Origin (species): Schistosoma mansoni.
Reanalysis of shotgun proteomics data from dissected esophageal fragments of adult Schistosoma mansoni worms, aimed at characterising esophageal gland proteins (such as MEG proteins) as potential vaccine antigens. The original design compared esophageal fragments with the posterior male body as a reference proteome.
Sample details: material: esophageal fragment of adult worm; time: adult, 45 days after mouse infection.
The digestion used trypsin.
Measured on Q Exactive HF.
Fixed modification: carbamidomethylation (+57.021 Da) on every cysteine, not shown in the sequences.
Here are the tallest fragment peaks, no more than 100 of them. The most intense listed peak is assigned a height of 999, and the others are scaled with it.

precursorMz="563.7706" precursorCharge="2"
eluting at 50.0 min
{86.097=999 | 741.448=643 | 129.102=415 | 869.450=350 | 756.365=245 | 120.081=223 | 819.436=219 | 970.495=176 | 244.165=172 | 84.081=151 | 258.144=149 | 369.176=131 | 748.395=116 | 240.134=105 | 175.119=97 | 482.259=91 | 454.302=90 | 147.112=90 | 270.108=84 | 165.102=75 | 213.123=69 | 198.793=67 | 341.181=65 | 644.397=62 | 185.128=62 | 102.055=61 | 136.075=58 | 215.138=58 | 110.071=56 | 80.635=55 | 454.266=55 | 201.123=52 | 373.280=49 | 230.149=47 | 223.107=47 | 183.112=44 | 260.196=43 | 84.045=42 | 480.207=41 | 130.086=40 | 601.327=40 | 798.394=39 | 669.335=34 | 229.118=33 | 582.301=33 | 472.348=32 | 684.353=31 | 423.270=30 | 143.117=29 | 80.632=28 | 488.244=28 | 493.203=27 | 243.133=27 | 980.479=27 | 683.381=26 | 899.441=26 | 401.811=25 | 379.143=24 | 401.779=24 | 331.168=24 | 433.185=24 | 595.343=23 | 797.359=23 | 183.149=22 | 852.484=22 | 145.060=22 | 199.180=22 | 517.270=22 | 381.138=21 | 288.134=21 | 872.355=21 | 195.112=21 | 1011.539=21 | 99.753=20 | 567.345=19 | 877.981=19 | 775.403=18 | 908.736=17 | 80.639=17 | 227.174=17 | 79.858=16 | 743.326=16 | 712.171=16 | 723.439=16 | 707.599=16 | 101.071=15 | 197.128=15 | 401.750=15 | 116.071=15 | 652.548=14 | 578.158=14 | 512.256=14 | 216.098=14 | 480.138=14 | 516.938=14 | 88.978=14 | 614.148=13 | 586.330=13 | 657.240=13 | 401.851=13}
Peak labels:
175.119 y1
488.244 y4
601.327 y5
748.395 y6
819.436 y7
379.143 b3
84.045 imm. E-H2O
86.097 imm. L/I
102.055 imm. E
120.081 imm. F
Assignment: FCAFLSPER (near certain, 98%)
Elemental formula: C51H75N13O14S
Monoisotopic mass: 1125.5277 Da
Mass error: -0.9 ppm
Intensity explained: 26%
Bonds covered: 5 of 8
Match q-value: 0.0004
Protein match: Putative carboxypeptidase regulatory region-containing (A0A3Q0KNW9)
Organism: Schistosoma mansoni
Observed mass: 1125.527 Da
Residues the ladder does not order: F1-C2, S6-E8
Probably co-isolated: SGLEPGDVILK (2+, m/z 564.32): b2 145.060, y1 147.112, b3 258.144, y2 260.196, y3 373.280, y4 472.348, y6 644.397, y7 741.448